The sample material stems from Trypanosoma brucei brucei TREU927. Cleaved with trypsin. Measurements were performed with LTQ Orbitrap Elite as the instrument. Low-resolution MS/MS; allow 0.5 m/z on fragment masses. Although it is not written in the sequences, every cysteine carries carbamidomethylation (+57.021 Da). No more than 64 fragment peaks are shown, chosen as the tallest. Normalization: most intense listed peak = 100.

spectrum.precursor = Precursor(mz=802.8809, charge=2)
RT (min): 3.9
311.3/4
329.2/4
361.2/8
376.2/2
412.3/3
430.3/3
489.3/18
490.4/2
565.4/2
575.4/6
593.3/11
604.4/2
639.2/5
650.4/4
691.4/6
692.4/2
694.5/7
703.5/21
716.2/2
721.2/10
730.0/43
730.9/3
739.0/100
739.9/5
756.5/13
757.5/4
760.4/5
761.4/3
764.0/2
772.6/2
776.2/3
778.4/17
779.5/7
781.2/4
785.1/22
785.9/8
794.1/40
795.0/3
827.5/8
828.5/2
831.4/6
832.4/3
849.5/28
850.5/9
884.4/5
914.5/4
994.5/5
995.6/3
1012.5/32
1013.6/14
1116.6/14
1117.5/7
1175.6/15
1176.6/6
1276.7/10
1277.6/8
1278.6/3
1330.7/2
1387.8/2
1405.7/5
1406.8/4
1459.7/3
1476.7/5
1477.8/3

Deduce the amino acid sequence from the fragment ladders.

Taking the precursor at m/z 802.8809 with its charge of 2+, we get a neutral mass of 1603.747 Da.

y ladder as read from the C-terminus, with water plus a proton (19.018) as the base:
y? 489.3: +470.3 = a gap that this step does not resolve
y? 604.4: +115.1 = D
y? 691.4: +87.0 = S
y? 778.4: +87.0 = S
y? 849.5: +71.1 = A
y? 1012.5: +163.0 = Y
y? 1175.6: +163.1 = Y
y? 1276.7: +101.1 = T
y? 1405.7: +129.0 = E
y? 1476.7: +71.0 = A
The gap from the last y ion to the whole peptide (MH+) is 128.1, which corresponds to K/Q

b ions: N-terminus first, starting mass one proton (1.007):
b? 329.2: +328.2 = a gap that this step does not resolve
b? 430.3: +101.1 = T
b? 593.3: +163.0 = Y
b? 756.5: +163.2 = Y
b? 827.5: +71.0 = A
b? 914.5: +87.0 = S
b? 1116.6: +202.1 = a gap that could be A + M, or D + S, or T + T
Remaining mass between the last b ion and MH+ - H2O: 470.1 = a gap that this step does not resolve

The steps fix (K/Q)AETYYASSD[470.3 Da], where a mass stands for residues that they leave open.

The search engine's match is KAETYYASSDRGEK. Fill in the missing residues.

The gap of 470.3 is RGEK, calculated 470.260.
The whole peptide comes to 1603.748 Da, against 1603.747 measured.

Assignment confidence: confident, 99%
Peak assignments:
- b3-18, 311.3
- b3, 329.2
- b4-18, 412.3
- b4, 430.3
- y4, 489.3
- y4 M+1, 490.4
- a5, 565.4
- b5-18, 575.4
- b5, 593.3
- y5, 604.4
- y6, 691.4
- y6 M+1, 692.4
- y12^2, 703.5
- b13^2 or y13-18^2, 730.0
- y13^2, 739.0
- b6, 756.5
- b6 M+1, 757.5
- y7-18, 760.4
- y7, 778.4
- y7 M+1, 779.5
- precursor-18^2, 794.1
- b7, 827.5
- b7 M+1, 828.5
- y8-18, 831.4
- y8, 849.5
- y8 M+1, 850.5
- b8, 914.5
- y9-18, 994.5
- y9, 1012.5
- y9 M+1, 1013.6
- b10, 1116.6
- b10 M+1, 1117.5
- y10, 1175.6
- y10 M+1, 1176.6
- y11, 1276.7
- y11 M+1, 1277.6
- y12, 1405.7
- y12 M+1, 1406.8
- y13-17, 1459.7
- y13, 1476.7
- y13 M+1, 1477.8